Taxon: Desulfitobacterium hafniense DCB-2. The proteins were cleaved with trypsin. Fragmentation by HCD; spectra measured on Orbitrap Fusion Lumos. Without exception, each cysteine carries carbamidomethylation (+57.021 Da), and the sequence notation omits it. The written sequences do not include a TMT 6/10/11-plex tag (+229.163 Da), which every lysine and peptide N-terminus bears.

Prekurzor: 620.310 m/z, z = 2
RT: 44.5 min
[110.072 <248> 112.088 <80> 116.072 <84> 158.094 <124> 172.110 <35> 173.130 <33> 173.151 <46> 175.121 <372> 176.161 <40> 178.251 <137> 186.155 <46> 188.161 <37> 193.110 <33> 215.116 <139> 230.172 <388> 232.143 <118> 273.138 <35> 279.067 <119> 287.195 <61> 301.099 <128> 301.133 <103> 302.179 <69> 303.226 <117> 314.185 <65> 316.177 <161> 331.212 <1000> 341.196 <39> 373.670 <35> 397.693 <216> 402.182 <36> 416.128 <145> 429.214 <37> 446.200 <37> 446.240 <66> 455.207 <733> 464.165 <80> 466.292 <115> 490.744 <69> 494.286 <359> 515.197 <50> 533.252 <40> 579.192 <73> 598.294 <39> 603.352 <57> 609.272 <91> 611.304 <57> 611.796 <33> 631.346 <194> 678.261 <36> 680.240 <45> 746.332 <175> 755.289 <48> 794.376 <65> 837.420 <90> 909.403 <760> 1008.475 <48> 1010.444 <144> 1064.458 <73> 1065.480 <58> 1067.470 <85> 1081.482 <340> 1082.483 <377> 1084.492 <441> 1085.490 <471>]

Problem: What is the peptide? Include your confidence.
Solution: TYHM[Dioxidation]DVGR [high, 90%]

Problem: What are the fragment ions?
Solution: imm H at 110.07; imm R-NH3 at 112.09; y1-NH3 at 158.09; y1 at 175.12; y2-NH3 at 215.12; tag ion at 230.17; y2 at 232.14; int(YH-CO) at 273.14; int(M[Dioxidation]D) at 279.07; int(HM[Dioxidation]) at 301.10; int(YH) at 301.13; a1 at 303.23; y3-NH3 at 314.19; y3 at 331.21; y6 2+ at 373.67; b4 2+ at 397.69; int(HM[Dioxidation]D) at 416.13; y4-NH3 at 429.21; b5-H2O 2+ at 446.20; y4 at 446.24; b5 2+ at 455.21; int(YHM[Dioxidation]) at 464.17; a2 at 466.29; b2 at 494.29; int(HM[Dioxidation]DV) at 515.20; b7 2+ at 533.25; int(YHM[Dioxidation]D) at 579.19; a3 at 603.35; y5 at 609.27; precursor-H2O 2+ at 611.30; precursor-NH3 2+ at 611.80; b3 at 631.35; y6 at 746.33; b4 at 794.38; b5 at 909.40; b6 at 1008.48